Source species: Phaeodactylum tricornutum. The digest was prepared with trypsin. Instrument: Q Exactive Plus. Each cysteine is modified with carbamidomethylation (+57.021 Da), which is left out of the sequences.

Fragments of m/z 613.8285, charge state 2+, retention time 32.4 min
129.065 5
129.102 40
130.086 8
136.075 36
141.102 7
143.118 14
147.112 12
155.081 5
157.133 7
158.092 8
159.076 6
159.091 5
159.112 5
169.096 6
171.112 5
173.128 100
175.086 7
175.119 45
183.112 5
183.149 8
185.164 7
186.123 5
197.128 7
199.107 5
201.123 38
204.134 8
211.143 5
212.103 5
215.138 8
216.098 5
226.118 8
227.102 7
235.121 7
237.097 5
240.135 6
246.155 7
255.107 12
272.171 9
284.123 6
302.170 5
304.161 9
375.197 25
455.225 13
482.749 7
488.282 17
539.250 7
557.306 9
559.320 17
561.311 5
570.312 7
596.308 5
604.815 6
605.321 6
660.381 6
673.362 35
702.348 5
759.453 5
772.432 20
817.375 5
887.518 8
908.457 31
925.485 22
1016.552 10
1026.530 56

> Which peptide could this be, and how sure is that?
SLTH(ox)VNALAER
Assignment confidence: highly likely, 90%
Other contenders: none

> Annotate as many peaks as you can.
| m/z | ion |
|---|---|
| 173.128 | a2 |
| 1026.530 | y9 |
| 175.119 | y1 |
| 201.123 | b2 |
| 673.362 | y6 |
| 908.457 | y8-NH3 |
| 375.197 | y3 |
| 925.485 | y8 |
| 772.432 | y7 |
| 559.320 | y5 |
| 488.282 | y4 |
| 455.225 | b4 |
| 255.107 | int. TH(ox) |
| 304.161 | y2 |
| 158.092 | y1-NH3 |
| 215.138 | int. LT |
| 197.128 | int. LT-H2O |
| 570.312 | y10^2 |
| 605.321 | precursor-NH3^2 |
| 302.170 | b3 |
| 183.112 | b2-H2O |
| 561.311 | y10-H2O^2 |
| 237.097 | int. TH(ox)-H2O |

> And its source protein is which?
Bicarbonate transporter-like transmembrane domain-containing protein (PTTT1_LOCUS30024, A0A8J9TQ35), residues 323 to 333.

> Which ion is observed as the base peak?
The ion a2 gives the peak at m/z 173.128; it corresponds to the first 2 residues (SL), charge 1+, minus CO.